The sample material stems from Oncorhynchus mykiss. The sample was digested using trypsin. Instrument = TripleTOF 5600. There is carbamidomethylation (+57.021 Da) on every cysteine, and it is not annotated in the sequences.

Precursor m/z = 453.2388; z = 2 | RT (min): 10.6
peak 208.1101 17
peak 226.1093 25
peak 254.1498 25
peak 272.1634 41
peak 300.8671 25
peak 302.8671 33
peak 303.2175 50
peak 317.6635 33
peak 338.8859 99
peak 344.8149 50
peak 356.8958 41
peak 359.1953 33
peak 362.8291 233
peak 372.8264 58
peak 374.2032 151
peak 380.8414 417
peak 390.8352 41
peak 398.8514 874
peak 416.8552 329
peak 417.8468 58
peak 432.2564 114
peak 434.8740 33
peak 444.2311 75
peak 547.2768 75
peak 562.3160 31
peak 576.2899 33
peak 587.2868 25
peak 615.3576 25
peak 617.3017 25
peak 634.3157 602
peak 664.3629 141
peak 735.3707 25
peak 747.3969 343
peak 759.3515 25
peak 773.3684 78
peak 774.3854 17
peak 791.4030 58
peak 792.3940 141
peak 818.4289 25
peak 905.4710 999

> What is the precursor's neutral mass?
904.463 Da, from (m/z − 1.00728) × 2.

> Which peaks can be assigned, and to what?
* 905.4710 = p
* 634.3157 = y5
* 747.3969 = y6
* 374.2032 = y6(2+)
* 432.2564 = y3
* 444.2311 = p-H2O(2+)
* 547.2768 = y4
* 303.2175 = y2
* 272.1634 = b3
* 317.6635 = y5(2+)
* 359.1953 = b4
* 254.1498 = b3-H2O
* 818.4289 = y7

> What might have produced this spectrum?
SALSDEKR [0.99]